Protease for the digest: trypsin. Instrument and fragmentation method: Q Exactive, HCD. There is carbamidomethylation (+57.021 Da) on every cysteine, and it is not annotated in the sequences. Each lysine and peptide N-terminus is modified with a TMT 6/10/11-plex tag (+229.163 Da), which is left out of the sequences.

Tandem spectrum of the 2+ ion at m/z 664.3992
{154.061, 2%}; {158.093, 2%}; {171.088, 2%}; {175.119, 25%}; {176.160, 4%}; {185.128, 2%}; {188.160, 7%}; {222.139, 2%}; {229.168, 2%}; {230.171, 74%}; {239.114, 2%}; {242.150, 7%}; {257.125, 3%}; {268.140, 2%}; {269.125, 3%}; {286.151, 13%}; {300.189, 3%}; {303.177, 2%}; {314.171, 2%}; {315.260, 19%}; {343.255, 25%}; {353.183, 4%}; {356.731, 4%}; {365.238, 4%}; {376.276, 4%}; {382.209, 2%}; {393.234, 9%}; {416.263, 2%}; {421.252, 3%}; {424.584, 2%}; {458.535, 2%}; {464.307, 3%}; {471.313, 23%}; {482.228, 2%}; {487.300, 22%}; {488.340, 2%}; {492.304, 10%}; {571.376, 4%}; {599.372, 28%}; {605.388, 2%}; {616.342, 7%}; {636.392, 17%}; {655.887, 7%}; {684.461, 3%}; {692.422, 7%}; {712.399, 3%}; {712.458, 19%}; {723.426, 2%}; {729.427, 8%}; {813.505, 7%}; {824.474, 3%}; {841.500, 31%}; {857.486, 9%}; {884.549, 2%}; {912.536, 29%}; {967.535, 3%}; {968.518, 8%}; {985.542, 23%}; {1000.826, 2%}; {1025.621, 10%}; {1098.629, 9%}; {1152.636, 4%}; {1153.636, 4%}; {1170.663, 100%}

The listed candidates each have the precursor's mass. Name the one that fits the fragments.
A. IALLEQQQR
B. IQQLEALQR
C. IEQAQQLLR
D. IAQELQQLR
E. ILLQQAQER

(B)

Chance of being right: 99%
Marked peaks:
* 158.09 = y(1)-NH3
* 175.12 = y(1)
* 185.13 = internal AL
* 230.17 = cleaved tag
* 242.15 = internal QL
* 257.13 = internal QQ
* 286.15 = y(2)-NH3
* 303.18 = y(2)
* 314.17 = internal LEA
* 315.26 = a(1)
* 343.26 = b(1)
* 416.26 = y(3)
* 471.31 = b(2)
* 487.30 = y(4)
* 571.38 = a(3)
* 599.37 = b(3)
* 616.34 = y(5)
* 655.89 = prec-NH3^2+
* 684.46 = a(4)
* 712.40 = y(6)-NH3
* 712.46 = b(4)
* 729.43 = y(6)
* 813.51 = a(5)
* 824.47 = b(5)-NH3
* 841.50 = b(5)
* 857.49 = y(7)
* 912.54 = b(6)
* 967.54 = y(8)-H2O
* 968.52 = y(8)-NH3
* 985.54 = y(8)
* 1025.62 = b(7)